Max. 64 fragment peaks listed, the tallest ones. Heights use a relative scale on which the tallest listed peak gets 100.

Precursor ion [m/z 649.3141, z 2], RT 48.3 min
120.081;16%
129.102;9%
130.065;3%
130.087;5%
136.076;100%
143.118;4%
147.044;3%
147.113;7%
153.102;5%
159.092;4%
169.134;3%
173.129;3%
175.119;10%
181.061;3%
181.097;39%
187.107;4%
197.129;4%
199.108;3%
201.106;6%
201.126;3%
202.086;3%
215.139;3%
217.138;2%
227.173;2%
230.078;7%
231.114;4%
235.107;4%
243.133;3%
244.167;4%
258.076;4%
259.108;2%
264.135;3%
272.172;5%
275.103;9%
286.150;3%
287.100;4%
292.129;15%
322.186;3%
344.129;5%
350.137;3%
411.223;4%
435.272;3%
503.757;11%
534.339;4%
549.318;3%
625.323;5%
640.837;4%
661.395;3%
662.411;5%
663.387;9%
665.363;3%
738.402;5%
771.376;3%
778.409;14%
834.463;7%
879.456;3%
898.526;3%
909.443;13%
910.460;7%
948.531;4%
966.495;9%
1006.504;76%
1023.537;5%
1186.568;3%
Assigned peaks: 120.081 (imm F); 136.076 (imm Y); 175.119 (y1); 264.135 (a2); 275.103 (b2-NH3); 292.129 (b2); 322.186 (y2); 344.129 (int. PMD); 435.272 (y3); 503.757 (y8²⁺); 534.339 (y4); 663.387 (y5); 778.409 (y6); 909.443 (y7); 1006.504 (y8)
Candidates, best first:
- YQPMDEVLFR (0.99)
Modified residues: none; Precursor mass error: -2.8 ppm; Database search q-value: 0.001; Observed mass: 1296.614 Da; Residues whose order the peaks leave open: Y1-Q2

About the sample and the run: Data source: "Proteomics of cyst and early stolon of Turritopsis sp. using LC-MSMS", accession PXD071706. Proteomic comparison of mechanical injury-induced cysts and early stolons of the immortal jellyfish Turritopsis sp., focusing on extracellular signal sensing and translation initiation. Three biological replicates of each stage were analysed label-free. Sample details: organism: Turritopsis sp; material: cyst; treatment: mechanical injury. Protease: trypsin. For these measurements the instrument was LTQ Orbitrap and fragmentation was done by HCD.